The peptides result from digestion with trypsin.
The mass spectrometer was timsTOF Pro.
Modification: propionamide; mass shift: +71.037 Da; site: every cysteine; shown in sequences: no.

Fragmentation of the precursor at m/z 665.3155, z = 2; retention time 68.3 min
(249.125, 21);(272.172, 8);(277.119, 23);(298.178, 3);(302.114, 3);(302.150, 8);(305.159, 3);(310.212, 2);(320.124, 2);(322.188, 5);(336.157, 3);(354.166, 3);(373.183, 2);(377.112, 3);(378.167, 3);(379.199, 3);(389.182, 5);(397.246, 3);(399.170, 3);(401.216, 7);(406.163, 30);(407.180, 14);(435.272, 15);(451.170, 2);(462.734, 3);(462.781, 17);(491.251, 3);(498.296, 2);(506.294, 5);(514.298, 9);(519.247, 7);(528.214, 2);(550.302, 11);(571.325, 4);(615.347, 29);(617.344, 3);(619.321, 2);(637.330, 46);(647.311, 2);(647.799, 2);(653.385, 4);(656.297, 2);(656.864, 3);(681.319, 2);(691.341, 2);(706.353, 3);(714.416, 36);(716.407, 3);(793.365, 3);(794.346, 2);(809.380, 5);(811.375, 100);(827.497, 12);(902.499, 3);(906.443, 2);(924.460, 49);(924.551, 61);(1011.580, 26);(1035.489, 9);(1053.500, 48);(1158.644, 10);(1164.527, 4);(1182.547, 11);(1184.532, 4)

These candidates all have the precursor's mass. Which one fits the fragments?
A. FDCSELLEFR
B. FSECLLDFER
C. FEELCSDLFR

Choose C, FEELCSDLFR. Matched ions (b and y): 2 for A, 1 for B and 12 for C.

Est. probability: 99%
Interpreted peaks:
811.38  y6
924.46  y7
1053.50  y8
637.33  y5
406.16  b3
277.12  b2
249.13  a2
435.27  y3
550.30  y4
1182.55  y9
1035.49  y8-H2O
519.25  b4
322.19  y2
1164.53  y9-H2O
793.37  y6-H2O
378.17  a3
491.25  a4
377.11  internal-CSD
305.16  y2-NH3
462.73  y7^2+
906.44  y7-H2O
619.32  y5-H2O
794.35  y6-NH3
Likely co-fragmented peptide: ATFSPIVTLEPR [z=2] - y2 272.17, y3 401.22, y4 514.30, y5 615.35, y6 714.42, y7 827.50, y8 924.55, y9 1011.58